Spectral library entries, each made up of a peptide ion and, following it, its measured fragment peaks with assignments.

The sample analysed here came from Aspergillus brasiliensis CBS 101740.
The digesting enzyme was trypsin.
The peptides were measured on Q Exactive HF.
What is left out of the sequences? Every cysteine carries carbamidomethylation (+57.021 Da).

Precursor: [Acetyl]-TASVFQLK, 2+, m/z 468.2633
70.066 402
72.081 566 Imm-V
74.060 749 Imm-T
86.097 999 Imm-L/I
120.080 468 Imm-F
121.016 247
129.102 412 y1-H2O
144.065 761 b1
197.091 831 b2-H2O
260.196 624 y2
276.133 681 int(FQ)
284.122 703 b3-H2O
449.828 464
535.322 922 y4
634.390 602 y5
721.421 583 y6
Conf.: 99%

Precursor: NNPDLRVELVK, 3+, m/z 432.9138
96.112 63
98.984 999
112.978 49
115.050 57
120.080 189
129.102 448 y1-H2O
130.086 328 y1-NH3
136.075 84
147.112 439 y1
157.133 97
159.113 64
167.044 122
170.055 77
175.070 130
175.118 67
183.112 216
184.071 183
185.091 87
195.039 123
201.124 304
208.030 55
208.952 275
210.950 408
212.066 202 b2-NH3
212.101 88
218.149 72
227.102 57
229.093 94 b2
229.118 233
233.127 79
246.180 112 y2
254.111 63
260.197 64
302.574 131
302.616 182
318.670 521
320.918 58
322.914 105
356.886 59 y9+++
357.218 65 y9+++ M+1
362.027 119
383.548 473
395.163 56
428.784 325 y7++
452.244 79
462.236 91
471.291 148 y4-NH3
486.293 74 y8++
490.232 65
534.825 243 y9++
539.280 313
611.388 112
636.334 624
710.381 74
751.363 54
823.461 165
1183.875 65
Conf.: 99%